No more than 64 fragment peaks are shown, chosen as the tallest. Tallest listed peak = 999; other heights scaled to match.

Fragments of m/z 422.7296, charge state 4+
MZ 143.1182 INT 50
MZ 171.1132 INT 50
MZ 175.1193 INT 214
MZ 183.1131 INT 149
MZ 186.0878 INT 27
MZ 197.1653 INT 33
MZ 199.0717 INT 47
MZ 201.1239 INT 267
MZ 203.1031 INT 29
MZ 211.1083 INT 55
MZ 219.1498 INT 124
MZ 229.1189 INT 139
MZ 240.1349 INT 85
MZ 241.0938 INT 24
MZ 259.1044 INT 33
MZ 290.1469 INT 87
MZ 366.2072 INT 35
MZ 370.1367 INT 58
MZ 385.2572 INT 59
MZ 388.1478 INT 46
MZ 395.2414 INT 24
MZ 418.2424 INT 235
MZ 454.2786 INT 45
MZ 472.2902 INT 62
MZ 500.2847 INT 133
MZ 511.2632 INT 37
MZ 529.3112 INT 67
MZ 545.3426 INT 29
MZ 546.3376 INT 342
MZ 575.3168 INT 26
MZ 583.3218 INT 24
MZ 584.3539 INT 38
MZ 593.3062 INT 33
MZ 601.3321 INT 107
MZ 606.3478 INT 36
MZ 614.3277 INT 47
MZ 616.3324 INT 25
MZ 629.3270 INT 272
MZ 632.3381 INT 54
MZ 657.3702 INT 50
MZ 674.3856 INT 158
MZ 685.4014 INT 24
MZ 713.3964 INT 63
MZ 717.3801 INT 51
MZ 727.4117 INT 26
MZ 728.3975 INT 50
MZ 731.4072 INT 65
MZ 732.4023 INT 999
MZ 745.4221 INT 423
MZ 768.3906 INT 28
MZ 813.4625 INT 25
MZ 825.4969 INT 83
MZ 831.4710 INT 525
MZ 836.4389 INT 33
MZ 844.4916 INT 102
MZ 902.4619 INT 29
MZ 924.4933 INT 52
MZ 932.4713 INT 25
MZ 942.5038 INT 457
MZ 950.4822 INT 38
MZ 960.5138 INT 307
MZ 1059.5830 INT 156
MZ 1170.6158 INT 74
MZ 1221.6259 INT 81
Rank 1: KIGGGSEVEVGEKKDR
How sure: secure
Modifications: none | Error: -0.5 ppm | Explained intensity: 67% | Residues the ladder does not order: K1-S6, G11-E12
Matched peaks: int(IG-CO) (143.1182), int(IG) (171.1132), y1+ (175.1193), int(EV-CO) (201.1239), int(EV-H2O) (211.1083), int(EV) (229.1189), int(GGGS) (259.1044), y2+ (290.1469), b5-H2O+ (395.2414), y3+ (418.2424), a6+ (472.2902), b6+ (500.2847), y4-NH3+ (529.3112), y4+ (546.3376), a7+ (601.3321), b7+ (629.3270), y5-H2O+ (657.3702), b8+ (728.3975), y6+ (732.4023), y7-H2O+ (813.4625), y7+ (831.4710), y8-H2O+ (942.5038), y8+ (960.5138), y9+ (1059.5830), y10-H2O+ (1170.6158)

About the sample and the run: The sample was taken from Caenorhabditis elegans. Recorded for this sample: strain: syp-4::ha(ie29); gfp::cosa-1(meIs8); genotype: HA-tagged SYP-4, GFP-tagged COSA-1; material: meiotic nuclei from germline; time: young adult (48 hours after L1); medium: peptone-enriched nematode growth medium with E. coli OP50; treatment: bait: anti-HA antibody (SYP-4::HA); extract: anti-HA immunoprecipitation, in-gel digestion. Enzyme: chymotrypsin.